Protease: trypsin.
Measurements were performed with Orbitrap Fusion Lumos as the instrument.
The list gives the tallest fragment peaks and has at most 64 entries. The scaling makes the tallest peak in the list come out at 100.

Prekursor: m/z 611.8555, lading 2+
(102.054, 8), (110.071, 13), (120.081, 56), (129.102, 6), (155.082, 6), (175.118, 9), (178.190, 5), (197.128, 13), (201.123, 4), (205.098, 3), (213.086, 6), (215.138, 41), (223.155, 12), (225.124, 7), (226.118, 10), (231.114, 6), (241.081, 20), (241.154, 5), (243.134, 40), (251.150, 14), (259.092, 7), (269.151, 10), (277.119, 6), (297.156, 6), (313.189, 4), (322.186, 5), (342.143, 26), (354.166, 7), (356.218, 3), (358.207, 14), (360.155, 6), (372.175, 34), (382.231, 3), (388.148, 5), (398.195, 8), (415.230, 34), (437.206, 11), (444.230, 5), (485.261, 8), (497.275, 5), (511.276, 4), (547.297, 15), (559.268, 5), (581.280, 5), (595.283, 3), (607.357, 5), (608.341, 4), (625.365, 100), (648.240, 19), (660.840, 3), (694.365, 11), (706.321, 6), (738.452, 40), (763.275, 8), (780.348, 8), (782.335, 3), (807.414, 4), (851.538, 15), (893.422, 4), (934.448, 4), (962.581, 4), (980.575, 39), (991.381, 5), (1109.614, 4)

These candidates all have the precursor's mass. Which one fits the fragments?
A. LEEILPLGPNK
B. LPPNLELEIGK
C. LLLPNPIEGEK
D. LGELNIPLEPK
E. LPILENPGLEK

The answer is A. b and y ion matches: 11 for A, 1 for B, 1 for C, 1 for D and 1 for E.

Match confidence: 99%
Ions assigned: 102.054 (immonium E); 129.102 (y1-H2O); 155.082 (internal GP); 215.138 (a2); 225.124 (b2-H2O); 241.081 (internal EE-H2O); 243.134 (b2); 259.092 (internal EE); 313.189 (y6++); 354.166 (b3-H2O); 356.218 (internal EIL); 358.207 (y3); 372.175 (b3); 415.230 (y4); 485.261 (b4); 608.341 (y6-NH3); 625.365 (y6); 738.452 (y7); 851.538 (y8); 980.575 (y9); 1109.614 (y10)